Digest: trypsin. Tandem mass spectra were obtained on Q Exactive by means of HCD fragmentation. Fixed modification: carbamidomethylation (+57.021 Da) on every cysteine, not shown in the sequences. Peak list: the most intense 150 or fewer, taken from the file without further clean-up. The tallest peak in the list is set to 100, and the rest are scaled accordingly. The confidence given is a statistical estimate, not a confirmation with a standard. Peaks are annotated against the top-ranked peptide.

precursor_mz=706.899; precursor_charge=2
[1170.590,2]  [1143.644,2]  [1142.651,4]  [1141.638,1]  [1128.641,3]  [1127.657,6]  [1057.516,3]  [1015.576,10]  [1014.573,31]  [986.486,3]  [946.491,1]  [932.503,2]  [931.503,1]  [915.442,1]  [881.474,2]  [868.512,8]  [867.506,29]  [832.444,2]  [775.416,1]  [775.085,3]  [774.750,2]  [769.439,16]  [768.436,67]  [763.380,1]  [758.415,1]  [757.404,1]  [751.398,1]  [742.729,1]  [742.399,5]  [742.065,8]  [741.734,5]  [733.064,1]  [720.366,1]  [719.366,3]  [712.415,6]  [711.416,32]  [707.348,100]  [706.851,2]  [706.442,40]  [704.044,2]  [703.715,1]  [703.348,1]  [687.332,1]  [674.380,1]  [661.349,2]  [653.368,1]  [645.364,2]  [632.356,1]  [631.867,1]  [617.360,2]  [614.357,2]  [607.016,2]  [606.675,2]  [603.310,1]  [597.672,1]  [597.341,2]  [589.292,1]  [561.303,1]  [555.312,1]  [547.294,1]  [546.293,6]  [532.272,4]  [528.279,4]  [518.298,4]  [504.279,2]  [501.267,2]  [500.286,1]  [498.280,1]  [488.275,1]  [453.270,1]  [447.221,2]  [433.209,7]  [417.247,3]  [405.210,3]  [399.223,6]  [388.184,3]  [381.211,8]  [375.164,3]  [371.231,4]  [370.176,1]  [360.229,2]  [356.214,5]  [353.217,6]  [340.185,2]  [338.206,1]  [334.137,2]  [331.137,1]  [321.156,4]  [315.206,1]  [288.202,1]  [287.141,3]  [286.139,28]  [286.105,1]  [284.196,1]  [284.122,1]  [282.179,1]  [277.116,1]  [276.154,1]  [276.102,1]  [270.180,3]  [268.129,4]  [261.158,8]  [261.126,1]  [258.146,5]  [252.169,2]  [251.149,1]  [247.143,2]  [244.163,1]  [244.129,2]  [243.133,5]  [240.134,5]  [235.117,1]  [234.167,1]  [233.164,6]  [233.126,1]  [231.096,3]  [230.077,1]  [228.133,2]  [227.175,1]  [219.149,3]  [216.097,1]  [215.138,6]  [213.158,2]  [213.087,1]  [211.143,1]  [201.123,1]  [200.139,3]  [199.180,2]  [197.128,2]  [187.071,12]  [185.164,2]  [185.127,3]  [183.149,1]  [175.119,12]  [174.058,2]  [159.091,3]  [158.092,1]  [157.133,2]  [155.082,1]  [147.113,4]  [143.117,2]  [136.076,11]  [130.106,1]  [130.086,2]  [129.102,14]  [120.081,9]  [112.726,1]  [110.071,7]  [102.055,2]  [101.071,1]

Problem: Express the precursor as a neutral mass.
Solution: First m/z − 1.00728, then × 2: 1411.783 Da.

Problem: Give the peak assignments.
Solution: 102.055 a1, 120.081 imm F, 155.082 internal GP, 157.133 internal AI-CO, 158.092 y1-NH3, 175.119 y1, 185.127 internal AI, 185.164 internal VI-CO, 187.071 b2, 213.158 internal VI, 219.149 internal FV-CO, 233.164 internal IF-CO, 234.167 internal IF-CO isotope, 247.143 internal FV, 258.146 a3, 261.158 internal IF, 268.129 b3-H2O, 270.180 internal GVI, 286.139 b3, 287.141 b3 isotope, 288.202 y2, 356.214 y7++, 360.229 internal VIF, 371.231 a4, 381.211 b4-H2O, 399.223 b4, 417.247 internal GVIF, 500.286 y5-NH3, 518.298 a5, 528.279 b5-H2O, 546.293 b5, 547.294 b5 isotope, 597.341 y6-NH3, 614.357 y6, 645.364 b6, 711.416 y7, 712.415 y7 isotope, 768.436 y8, 769.439 y8 isotope, 867.506 y9, 868.512 y9 isotope, 1014.573 y10, 1015.576 y10 isotope, 1127.657 y11

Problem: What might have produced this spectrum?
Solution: EGVIFVGPPASAIR, confident

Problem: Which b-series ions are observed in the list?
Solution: b2, b3, b4, b5 and b6.

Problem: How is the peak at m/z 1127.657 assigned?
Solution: It is y11 at m/z 1127.657: the last 11 residues (IFVGPPASAIR), charge 1+.

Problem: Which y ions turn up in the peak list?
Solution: y1, y2, y6, y7, y8, y9, y10 and y11.

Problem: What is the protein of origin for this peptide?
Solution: Methylcrotonoyl-CoA carboxylase subunit alpha, mitochondrial (PSYICH_LOCUS3773, A0A9P0G5B5), residues 128 to 141.